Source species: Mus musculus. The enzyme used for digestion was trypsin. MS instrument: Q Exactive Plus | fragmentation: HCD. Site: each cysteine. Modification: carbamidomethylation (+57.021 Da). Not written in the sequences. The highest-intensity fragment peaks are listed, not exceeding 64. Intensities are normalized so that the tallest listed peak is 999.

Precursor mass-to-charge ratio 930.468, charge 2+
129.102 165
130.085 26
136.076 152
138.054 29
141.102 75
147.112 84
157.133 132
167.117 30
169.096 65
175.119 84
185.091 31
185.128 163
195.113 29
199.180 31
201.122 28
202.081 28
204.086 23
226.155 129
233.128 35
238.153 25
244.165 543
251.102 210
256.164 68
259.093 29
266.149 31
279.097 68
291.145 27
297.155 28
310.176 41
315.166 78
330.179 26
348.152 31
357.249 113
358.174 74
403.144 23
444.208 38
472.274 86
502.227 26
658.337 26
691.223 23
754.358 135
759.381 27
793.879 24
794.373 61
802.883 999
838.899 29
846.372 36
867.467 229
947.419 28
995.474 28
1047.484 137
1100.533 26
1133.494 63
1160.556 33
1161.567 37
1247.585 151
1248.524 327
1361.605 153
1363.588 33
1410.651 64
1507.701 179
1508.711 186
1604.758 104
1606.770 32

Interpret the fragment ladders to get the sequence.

The neutral mass is 1858.921 Da for the 2+ precursor at m/z 930.468.

y series, C-terminal residue first, counted from water plus a proton (19.018):
y1 147.112: +128.094 = K
y2 244.165: +97.053 = P
y3 357.249: +113.084 = L/I
y4 472.274: +115.025 = D
y(n) 658.337: +186.063 = maybe W, or A + D, or E + G; order not shown
y(n) 759.381: +101.044 = T
y(n) 1047.484: +288.103 = maybe C(+57.02) + Q; order not shown
y(n) 1160.556: +113.072 = L/I
y(n) 1247.585: +87.029 = S
y(n) 1410.651: +163.066 = Y
y(n) 1507.701: +97.050 = P
y(n) 1604.758: +97.057 = P
Whole peptide (MH+) minus the last y ion: 255.17 = maybe R + V; order not shown

Reading the b ions from the N-terminus, with a proton (1.007) as the start:
b2 185.128: +184.121 = maybe A + L/I; order not shown
b3 256.164: +71.036 = A

From these steps alone: [gap 184.121]APPYSL[gap 288.103]T[gap 186.063]DLPK. L stands for leucine or isoleucine, which have the same mass.

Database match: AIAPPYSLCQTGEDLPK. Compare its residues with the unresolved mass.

184.121 Da is AI, whose residues add up to 184.121.
288.103 Da is C(cam)Q, whose residues add up to 288.089.
186.063 Da is GE, whose residues add up to 186.064.
Total: 1858.914 Da calculated, 1858.921 Da from the precursor.

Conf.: very strong
Matched peaks: 147.11 -> y1, 244.17 -> y2, 357.25 -> y3, 472.27 -> y4, 658.34 -> y6, 759.38 -> y7, 1047.48 -> y9, 1160.56 -> y10, 1247.59 -> y11, 1410.65 -> y12, 1507.70 -> y13, 754.36 -> y13^2+, 1604.76 -> y14, 802.88 -> y14^2+, 185.13 -> b2, 256.16 -> b3, 129.10 -> y1-18, 130.09 -> y1-17, 226.16 -> y2-18, 793.88 -> y14-18^2+, 794.37 -> y14-17^2+, 167.12 -> b2-18, 238.15 -> b3-18, 157.13 -> a2, 141.10 -> internal AP-28, 169.10 -> internal AP, 195.11 -> internal PP, 201.12 -> internal SL, 251.10 -> internal YS, 266.15 -> internal APP, 348.15 -> internal PYS, 358.17 -> internal PPY, 403.14 -> internal TGED, 136.08 -> immonium Y, 1161.57 -> y10 13C, 1508.71 -> y13 13C